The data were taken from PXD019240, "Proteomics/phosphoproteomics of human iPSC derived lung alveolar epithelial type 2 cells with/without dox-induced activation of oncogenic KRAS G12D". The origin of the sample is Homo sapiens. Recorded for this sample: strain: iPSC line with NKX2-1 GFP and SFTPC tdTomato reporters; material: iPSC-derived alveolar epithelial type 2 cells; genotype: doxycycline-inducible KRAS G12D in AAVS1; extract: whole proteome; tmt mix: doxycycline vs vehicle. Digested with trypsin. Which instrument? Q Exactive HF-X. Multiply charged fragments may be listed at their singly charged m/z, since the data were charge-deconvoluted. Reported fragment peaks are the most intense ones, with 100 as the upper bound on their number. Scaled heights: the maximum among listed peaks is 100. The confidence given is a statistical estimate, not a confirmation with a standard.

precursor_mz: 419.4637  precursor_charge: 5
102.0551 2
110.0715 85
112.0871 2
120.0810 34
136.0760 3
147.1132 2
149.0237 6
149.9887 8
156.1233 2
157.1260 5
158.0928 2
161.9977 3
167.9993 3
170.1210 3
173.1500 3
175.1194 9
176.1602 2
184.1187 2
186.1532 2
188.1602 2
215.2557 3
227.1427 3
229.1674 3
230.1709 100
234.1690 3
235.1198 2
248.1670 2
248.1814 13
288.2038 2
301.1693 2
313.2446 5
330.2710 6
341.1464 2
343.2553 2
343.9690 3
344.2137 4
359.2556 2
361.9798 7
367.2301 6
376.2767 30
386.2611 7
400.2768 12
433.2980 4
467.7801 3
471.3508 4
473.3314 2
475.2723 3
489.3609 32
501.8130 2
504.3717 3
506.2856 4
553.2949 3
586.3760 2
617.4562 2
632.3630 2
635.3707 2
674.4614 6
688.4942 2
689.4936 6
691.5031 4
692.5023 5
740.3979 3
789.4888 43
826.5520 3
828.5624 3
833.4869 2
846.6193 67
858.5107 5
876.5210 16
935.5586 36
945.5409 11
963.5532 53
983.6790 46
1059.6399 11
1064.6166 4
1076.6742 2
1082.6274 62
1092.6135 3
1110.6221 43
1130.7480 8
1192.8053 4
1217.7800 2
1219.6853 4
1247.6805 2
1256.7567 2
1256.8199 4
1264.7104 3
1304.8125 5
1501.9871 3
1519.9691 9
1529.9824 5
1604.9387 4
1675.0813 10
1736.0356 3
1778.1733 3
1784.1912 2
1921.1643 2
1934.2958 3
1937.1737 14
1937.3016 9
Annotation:
  110.07 imm H
  120.08 imm F
  230.17 whole tag
  376.28 y1
  471.35 y2-H2O
  489.36 y2
  674.46 b2
  789.49 b3
  846.62 y3
  858.51 b4-H2O
  876.52 b4
  935.56 a5
  945.54 b5-H2O
  963.55 b5
  983.68 y4
  1082.63 a6
  1092.61 b6-H2O
  1110.62 b6
  1130.75 y5
  1217.78 y6
  1219.69 a7
  1247.68 b7
  1304.81 y7
  1604.94 b8
Sequence: [TMT6plex]-SK[TMT6plex]DSSFHK[TMT6plex]LK[TMT6plex] (near certain, 99%)
Mods: a TMT 6/10/11-plex tag on the N-terminus, a TMT 6/10/11-plex tag on K2, a TMT 6/10/11-plex tag on K8 and a TMT 6/10/11-plex tag on K10 | Chemical formula: C84[13C]16H165N19[15N]4O24 | Calculated monoisotopic mass: 2092.2816 Da | Intensity explained: 70% | Backbone bonds with an ion: 8 of 9 | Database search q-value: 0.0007 | From protein: MAX gene-associated protein (MGA, Q8IWI9) | Species: Homo sapiens | Order not fixed by the main ion series: S1-K2